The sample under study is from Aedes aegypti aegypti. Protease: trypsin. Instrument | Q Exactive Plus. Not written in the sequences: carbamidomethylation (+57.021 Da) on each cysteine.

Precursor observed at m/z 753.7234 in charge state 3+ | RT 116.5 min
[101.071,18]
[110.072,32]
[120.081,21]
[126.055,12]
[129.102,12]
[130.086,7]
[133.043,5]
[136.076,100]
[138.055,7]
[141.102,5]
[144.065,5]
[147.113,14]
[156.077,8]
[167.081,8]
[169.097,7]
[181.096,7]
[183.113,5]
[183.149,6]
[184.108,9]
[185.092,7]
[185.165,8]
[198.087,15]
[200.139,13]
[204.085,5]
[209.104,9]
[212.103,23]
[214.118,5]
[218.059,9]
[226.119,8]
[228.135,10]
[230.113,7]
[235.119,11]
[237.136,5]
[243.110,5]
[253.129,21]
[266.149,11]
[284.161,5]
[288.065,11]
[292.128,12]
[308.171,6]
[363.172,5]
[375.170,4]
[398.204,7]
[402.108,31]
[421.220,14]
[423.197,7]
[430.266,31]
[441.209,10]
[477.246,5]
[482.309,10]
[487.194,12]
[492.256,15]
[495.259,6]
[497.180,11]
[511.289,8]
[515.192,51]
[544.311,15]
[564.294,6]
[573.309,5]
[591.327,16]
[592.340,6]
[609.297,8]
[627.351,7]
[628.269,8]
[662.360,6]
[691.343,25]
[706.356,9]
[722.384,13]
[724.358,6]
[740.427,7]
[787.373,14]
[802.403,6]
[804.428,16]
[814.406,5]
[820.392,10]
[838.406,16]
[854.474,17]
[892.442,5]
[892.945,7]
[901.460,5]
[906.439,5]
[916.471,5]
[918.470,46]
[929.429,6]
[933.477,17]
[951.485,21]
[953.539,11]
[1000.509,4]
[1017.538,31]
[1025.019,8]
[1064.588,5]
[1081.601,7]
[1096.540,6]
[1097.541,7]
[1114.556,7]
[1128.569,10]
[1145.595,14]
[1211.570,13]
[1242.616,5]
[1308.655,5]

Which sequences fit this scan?
AGTPNPSVNLYQVNLM(ox)NPSVK (prob. 90%)

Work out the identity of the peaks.
a2 at 101.071; y1-18 at 129.102; y1-17 at 130.086; Imm-Y at 136.076; y1 at 147.113; int. PS-18 at 167.081; int. PS at 185.092; int. NL-28 at 200.139; b3-18 at 212.103; int. VN at 214.118; int. NL at 228.135; b3 at 230.113; int. PSV-18 at 266.149; int. PSV at 284.161; int. YQ at 292.128; int. NLM(ox) at 375.170; int. NPSV at 398.204; b5-18 at 423.197; y4 at 430.266; b5 at 441.209; int. PNPSV at 495.259; int. PSVNL at 511.289; y5 at 544.311; y10-18(2+) at 564.294; y10(2+) at 573.309; int. PNPSVN at 609.297; y6 at 691.343; b8-18 at 706.356; b8 at 724.358; y7-64 at 740.427; y7 at 804.428; b9-18 at 820.392; b9 at 838.406; y8-64 at 854.474; y8 at 918.470; b10-18 at 933.477; b10 at 951.485; y9-64 at 953.539; y9-17 at 1000.509; y9 at 1017.538; y10-64 at 1081.601; b11-18 at 1096.540; b11-18 iso1 at 1097.541; b11 at 1114.556; y10-17 at 1128.569; y10 at 1145.595; b12 at 1242.616; y11 at 1308.655

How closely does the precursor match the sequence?
Since the calculated m/z is 753.7194, the error works out to +5.2 ppm.